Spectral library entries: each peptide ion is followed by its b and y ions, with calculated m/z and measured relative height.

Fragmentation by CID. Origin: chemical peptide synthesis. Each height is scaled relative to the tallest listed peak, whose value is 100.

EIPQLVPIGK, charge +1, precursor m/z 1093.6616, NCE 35
414.271 ... 97 y4; 468.245 ... 3 b4; 513.340 ... 11 y5; 581.329 ... 14 b5; 626.424 ... 10 y6
680.398 ... 49 b6; 777.451 ... 3 b7; 851.535 ... 100 y8; 890.535 ... 12 b8; 947.556 ... 7 b9
964.619 ... 9 y9

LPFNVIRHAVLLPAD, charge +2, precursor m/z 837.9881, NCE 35
302.135 ... 17 y3; 415.219 ... 6 y4; 489.288 ... 1 b8²⁺; 524.806 ... 8 b9²⁺; 528.303 ... 1 y5
571.324 ... 1 b5; 574.340 ... 25 b10²⁺; 627.371 ... 2 y6; 630.882 ... 78 b11²⁺; 659.385 ... 2 y12²⁺
684.408 ... 1 b6; 687.424 ... 100 b12²⁺; 698.408 ... 1 y7; 732.920 ... 2 y13²⁺; 735.951 ... 9 b13²⁺
771.469 ... 10 b14²⁺; 781.446 ... 5 y14²⁺; 977.568 ... 4 b8; 991.568 ... 4 y9; 1048.605 ... 8 b9
1104.652 ... 2 y10; 1147.673 ... 14 b10; 1260.758 ... 16 b11; 1373.842 ... 44 b12

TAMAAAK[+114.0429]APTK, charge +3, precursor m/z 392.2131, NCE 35
147.113 ... 3 y1; 173.092 ... 21 b2; 248.160 ... 2 y2; 304.133 ... 4 b3; 329.698 ... 12 y5²⁺
345.213 ... 28 y3; 365.216 ... 14 y6²⁺; 375.170 ... 9 b4; 380.195 ... 17 b7²⁺; 400.735 ... 10 y7²⁺
416.250 ... 30 y4; 436.253 ... 26 y8²⁺; 446.207 ... 8 b5; 464.239 ... 3 b9²⁺; 501.774 ... 100 y9²⁺
514.763 ... 3 b10²⁺; 517.244 ... 7 b6; 537.292 ... 13 y10²⁺; 658.388 ... 9 y5; 729.425 ... 4 y6
759.382 ... 1 b7; 800.462 ... 6 y7; 871.500 ... 2 y8

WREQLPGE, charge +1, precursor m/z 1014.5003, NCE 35
302.135 ... 6 y3; 343.188 ... 19 b2; 415.219 ... 8 y4; 472.230 ... 26 b3; 600.289 ... 39 b4
713.373 ... 100 b5; 810.426 ... 4 b6; 828.421 ... 14 y7; 867.447 ... 89 b7

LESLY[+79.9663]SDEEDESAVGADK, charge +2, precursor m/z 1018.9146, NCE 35
333.177 ... 9 y3; 390.198 ... 53 y4; 443.250 ... 12 b4; 446.206 ... 3 y9²⁺; 489.267 ... 24 y5
560.304 ... 22 y6; 575.249 ... 8 y11²⁺; 647.336 ... 28 y7; 676.278 ... 2 y13²⁺; 686.280 ... 30 b5
773.312 ... 27 b6; 776.378 ... 45 y8; 797.793 ... 22 y14²⁺; 854.335 ... 27 y15²⁺; 888.339 ... 29 b7
891.405 ... 54 y9; 897.851 ... 99 y16²⁺; 962.373 ... 46 y17²⁺; 1146.424 ... 21 b9; 1149.491 ... 42 y11
1261.451 ... 19 b10; 1264.518 ... 21 y12; 1351.550 ... 100 y13; 1390.493 ... 14 b11; 1477.525 ... 14 b12
1548.562 ... 6 b13; 1594.579 ... 43 y14; 1647.631 ... 39 b14; 1704.652 ... 5 b15; 1707.663 ... 5 y15
1775.689 ... 17 b16; 1794.695 ... 5 y16; 1890.716 ... 17 b17

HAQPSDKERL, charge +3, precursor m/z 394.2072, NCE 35
209.103 ... 60 b2; 261.127 ... 10 b5²⁺; 273.174 ... 40 y4²⁺; 288.203 ... 20 y2; 318.640 ... 55 b6²⁺
330.687 ... 25 y5²⁺; 337.162 ... 60 b3; 374.203 ... 10 y6²⁺; 382.688 ... 45 b7²⁺; 417.246 ... 80 y3
422.730 ... 50 y7²⁺; 486.759 ... 10 y8²⁺; 521.247 ... 10 b5; 522.278 ... 100 y9²⁺; 525.260 ... 40 b9²⁺
545.341 ... 40 y4; 636.274 ... 40 b6; 660.367 ... 35 y5; 844.452 ... 15 y7

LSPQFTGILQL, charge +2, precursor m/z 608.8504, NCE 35
260.160 ... 8 y2; 373.245 ... 41 y3; 426.235 ... 15 b4; 486.329 ... 6 y4; 543.350 ... 100 y5
573.303 ... 49 b5; 644.398 ... 51 y6; 674.351 ... 66 b6; 731.372 ... 4 b7; 791.466 ... 21 y7
844.456 ... 53 b8; 957.540 ... 14 b9; 1016.578 ... 3 y9; 1085.599 ... 7 b10

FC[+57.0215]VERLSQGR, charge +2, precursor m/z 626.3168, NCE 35
232.140 ... 16 y2; 280.661 ... 4 y5²⁺; 308.106 ... 48 b2; 358.712 ... 100 y6²⁺; 360.199 ... 20 y3
403.205 ... 8 b6²⁺; 407.175 ... 12 b3; 423.233 ... 12 y7²⁺; 446.721 ... 8 b7²⁺; 447.231 ... 72 y4
472.767 ... 24 y8²⁺; 510.750 ... 8 b8²⁺; 536.217 ... 20 b4; 539.261 ... 48 b9²⁺; 552.783 ... 40 y9²⁺
560.315 ... 96 y5; 692.318 ... 40 b5; 716.416 ... 16 y6; 805.403 ... 28 b6; 845.459 ... 8 y7
892.435 ... 24 b7; 944.527 ... 8 y8; 1020.493 ... 44 b8; 1077.515 ... 52 b9; 1104.558 ... 64 y9

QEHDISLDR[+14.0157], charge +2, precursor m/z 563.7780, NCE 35
189.135 ... 26 y1; 255.601 ... 2 b4²⁺; 258.108 ... 4 b2; 304.162 ... 8 y2; 309.184 ... 1 y5²⁺
312.143 ... 2 b5²⁺; 355.659 ... 3 b6²⁺; 395.167 ... 4 b3; 412.201 ... 2 b7²⁺; 417.246 ... 6 y3
435.227 ... 100 y7²⁺; 469.714 ... 5 b8²⁺; 499.749 ... 21 y8²⁺; 504.278 ... 30 y4; 510.194 ... 15 b4
617.362 ... 21 y5; 623.278 ... 44 b5; 710.310 ... 2 b6; 732.389 ... 17 y6; 823.394 ... 3 b7
869.448 ... 37 y7; 938.421 ... 15 b8; 998.490 ... 2 y8

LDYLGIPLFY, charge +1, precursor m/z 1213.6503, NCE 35
539.286 ... 100 y4; 562.287 ... 6 b5; 652.370 ... 3 y5; 675.371 ... 24 b6; 709.392 ... 4 y6
772.424 ... 3 b7; 822.476 ... 4 y7; 885.508 ... 12 b8; 985.539 ... 3 y8; 1032.576 ... 49 b9

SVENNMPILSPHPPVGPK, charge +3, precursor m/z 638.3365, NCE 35
187.108 ... 3 b2; 244.166 ... 2 y2; 316.150 ... 3 b3; 366.214 ... 6 y7²⁺; 414.740 ... 3 y8²⁺
430.193 ... 2 b4; 458.256 ... 22 y9²⁺; 514.798 ... 4 y10²⁺; 544.236 ... 7 b5; 571.340 ... 7 y11²⁺
594.361 ... 5 y6; 619.866 ... 46 y12²⁺; 675.277 ... 3 b6; 685.387 ... 32 y13²⁺; 742.408 ... 18 y14²⁺
757.377 ... 1 b14²⁺; 799.430 ... 45 y15²⁺; 806.911 ... 1 b15²⁺; 828.473 ... 1 y8; 835.422 ... 1 b16²⁺
863.951 ... 100 y16²⁺; 883.948 ... 3 b17²⁺; 885.413 ... 1 b8; 915.505 ... 2 y9; 998.498 ... 2 b9

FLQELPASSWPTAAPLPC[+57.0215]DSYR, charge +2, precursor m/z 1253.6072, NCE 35
425.214 ... 3 y3; 518.261 ... 3 b4; 540.241 ... 2 y4; 631.345 ... 13 b5; 797.325 ... 60 y6
799.435 ... 4 b7; 886.467 ... 11 b8; 910.409 ... 2 y7; 938.438 ... 12 y17²⁺; 973.499 ... 9 b9
994.980 ... 7 y18²⁺; 1007.461 ... 100 y8; 1059.502 ... 1 y19²⁺; 1078.499 ... 64 y9; 1123.531 ... 11 y20²⁺
1149.536 ... 10 y10; 1159.578 ... 31 b10; 1347.636 ... 98 y12; 1357.679 ... 4 b12; 1428.716 ... 27 b13
1499.753 ... 40 b14; 1533.715 ... 18 y13; 1596.806 ... 2 b15; 1620.748 ... 12 y14; 1707.780 ... 14 y15
1709.890 ... 28 b16; 1778.817 ... 1 y16; 1875.869 ... 69 y17; 1988.953 ... 3 y18